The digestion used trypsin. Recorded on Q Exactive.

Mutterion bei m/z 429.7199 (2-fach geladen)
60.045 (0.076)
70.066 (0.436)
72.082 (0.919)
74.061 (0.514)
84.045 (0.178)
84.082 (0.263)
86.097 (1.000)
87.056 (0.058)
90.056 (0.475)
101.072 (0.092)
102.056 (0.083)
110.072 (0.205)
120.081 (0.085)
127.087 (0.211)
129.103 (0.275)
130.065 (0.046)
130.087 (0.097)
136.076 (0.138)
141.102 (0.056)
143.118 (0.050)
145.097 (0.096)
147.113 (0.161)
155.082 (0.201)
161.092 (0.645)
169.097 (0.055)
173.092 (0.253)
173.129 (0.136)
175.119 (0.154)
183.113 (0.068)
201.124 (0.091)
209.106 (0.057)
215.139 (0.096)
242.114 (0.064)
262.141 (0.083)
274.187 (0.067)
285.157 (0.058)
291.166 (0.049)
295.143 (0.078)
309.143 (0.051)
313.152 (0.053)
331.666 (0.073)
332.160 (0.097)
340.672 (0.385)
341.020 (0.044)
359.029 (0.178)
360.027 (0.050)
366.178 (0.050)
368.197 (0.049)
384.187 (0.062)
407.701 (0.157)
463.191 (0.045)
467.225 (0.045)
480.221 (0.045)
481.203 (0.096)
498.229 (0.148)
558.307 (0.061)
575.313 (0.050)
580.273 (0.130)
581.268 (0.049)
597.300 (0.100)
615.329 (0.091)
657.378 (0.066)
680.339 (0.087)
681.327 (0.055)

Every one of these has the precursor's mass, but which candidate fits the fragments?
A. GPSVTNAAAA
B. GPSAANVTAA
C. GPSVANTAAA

B = GPSAANVTAA.

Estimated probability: 99%
Fragment matches:
imm V	72.082
y2	161.092
imm T	74.061
y1	90.056
imm P	70.066
a2	127.087
b2	155.082
b6	498.229
b7-NH3	580.273
b7	597.300
b6-NH3	481.203
b8-H2O	680.339
y3	262.141
b4-H2O	295.143
imm S	60.045
b3	242.114
b5	384.187
a4	285.157
imm N	87.056
b8-NH3	681.327
b4	313.152
b5-H2O	366.178
b7-NH3 M+1	581.268
b6-H2O	480.221